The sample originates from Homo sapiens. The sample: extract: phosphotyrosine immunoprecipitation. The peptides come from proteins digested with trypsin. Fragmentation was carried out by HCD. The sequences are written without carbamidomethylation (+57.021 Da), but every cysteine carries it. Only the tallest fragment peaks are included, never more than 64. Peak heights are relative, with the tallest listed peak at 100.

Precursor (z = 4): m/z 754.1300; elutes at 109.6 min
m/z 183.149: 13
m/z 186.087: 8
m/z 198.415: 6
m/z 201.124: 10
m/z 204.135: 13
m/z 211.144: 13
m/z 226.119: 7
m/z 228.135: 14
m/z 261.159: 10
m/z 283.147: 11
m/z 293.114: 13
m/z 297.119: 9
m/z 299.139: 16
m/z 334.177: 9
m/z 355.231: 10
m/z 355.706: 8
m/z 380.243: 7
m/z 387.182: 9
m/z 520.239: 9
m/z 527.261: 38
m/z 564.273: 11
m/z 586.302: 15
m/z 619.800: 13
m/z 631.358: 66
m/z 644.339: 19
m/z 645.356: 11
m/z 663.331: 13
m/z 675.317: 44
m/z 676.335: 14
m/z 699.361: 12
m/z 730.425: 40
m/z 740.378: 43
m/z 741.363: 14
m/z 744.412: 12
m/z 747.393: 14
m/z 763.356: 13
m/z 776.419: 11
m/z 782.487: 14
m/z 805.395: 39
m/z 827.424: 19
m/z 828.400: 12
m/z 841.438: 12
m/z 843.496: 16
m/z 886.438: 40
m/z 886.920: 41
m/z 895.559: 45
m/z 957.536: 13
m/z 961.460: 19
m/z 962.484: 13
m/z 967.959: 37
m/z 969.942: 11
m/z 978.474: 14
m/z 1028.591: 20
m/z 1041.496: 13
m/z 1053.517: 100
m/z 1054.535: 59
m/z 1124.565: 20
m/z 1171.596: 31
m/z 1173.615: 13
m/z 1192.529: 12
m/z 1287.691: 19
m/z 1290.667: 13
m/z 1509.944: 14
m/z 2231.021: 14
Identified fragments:
y2-NH3 201.124
int SVF 334.177
b4 355.231
y9++ 527.261
y11++ 619.800
y12-NH3++ 675.317
y6 699.361
y13++ 740.378
y7 827.424
y15++ 886.438
y16++ 967.959
y17++ 1041.496
y9 1053.517
y10 1124.565
Candidate: LGLALNYSVFYYEIQNAPEQACHLAK isolated at M+1 (moderate); LGLALN[+0.9840]YSVFYYEIQNAPEQACHLAK (very low)
Organism: Homo sapiens | Observed mass: 3012.491 Da (M+1 peak)